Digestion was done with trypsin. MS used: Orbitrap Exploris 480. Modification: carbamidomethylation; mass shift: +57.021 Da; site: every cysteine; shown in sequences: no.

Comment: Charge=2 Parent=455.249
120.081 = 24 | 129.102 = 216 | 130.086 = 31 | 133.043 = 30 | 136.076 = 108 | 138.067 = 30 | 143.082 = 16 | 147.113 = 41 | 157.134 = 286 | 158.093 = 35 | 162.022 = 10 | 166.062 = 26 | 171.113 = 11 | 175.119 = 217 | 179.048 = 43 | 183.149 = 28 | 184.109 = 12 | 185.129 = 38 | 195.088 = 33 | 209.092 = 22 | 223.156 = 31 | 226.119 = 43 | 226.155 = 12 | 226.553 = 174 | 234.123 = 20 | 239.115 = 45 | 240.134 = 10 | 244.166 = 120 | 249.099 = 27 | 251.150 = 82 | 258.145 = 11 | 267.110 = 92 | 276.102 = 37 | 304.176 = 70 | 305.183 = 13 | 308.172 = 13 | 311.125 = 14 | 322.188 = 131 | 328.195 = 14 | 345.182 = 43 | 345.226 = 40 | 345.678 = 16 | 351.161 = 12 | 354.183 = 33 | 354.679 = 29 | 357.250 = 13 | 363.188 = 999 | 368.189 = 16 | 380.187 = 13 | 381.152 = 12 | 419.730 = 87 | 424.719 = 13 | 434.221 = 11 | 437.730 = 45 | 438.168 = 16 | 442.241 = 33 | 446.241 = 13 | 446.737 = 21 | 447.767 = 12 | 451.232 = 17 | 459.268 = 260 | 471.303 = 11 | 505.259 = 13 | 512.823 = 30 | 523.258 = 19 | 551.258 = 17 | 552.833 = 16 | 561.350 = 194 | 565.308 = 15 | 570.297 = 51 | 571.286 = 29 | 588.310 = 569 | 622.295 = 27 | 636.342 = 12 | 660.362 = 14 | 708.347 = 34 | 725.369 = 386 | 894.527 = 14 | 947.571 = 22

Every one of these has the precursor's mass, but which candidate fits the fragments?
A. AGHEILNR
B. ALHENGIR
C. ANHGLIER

Answer: B (ALHENGIR). Ion matches (b and y): 3 for A, 13 for B and 3 for C.

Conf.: 0.99
Annotated peaks: a2 = 157.134, y1-NH3 = 158.093, int. GI = 171.113, y1 = 175.119, b2 = 185.129, int. LH-CO = 223.156, b4++ = 226.119, int. HE-CO = 239.115, int. HE-H2O = 249.099, int. LH = 251.150, int. HE = 267.110, b3-H2O = 304.176, b3 = 322.188, y3-NH3 = 328.195, y3 = 345.226, y6-H2O++ = 354.183, y6-NH3++ = 354.679, y6++ = 363.188, b7++ = 368.189, int. HEN = 381.152, y7++ = 419.730, y4-NH3 = 442.241, parent-H2O++ = 446.241, parent-NH3++ = 446.737, b4 = 451.232, y4 = 459.268, y5-H2O = 570.297, y5-NH3 = 571.286, y5 = 588.310, b6 = 622.295, y6-NH3 = 708.347, y6 = 725.369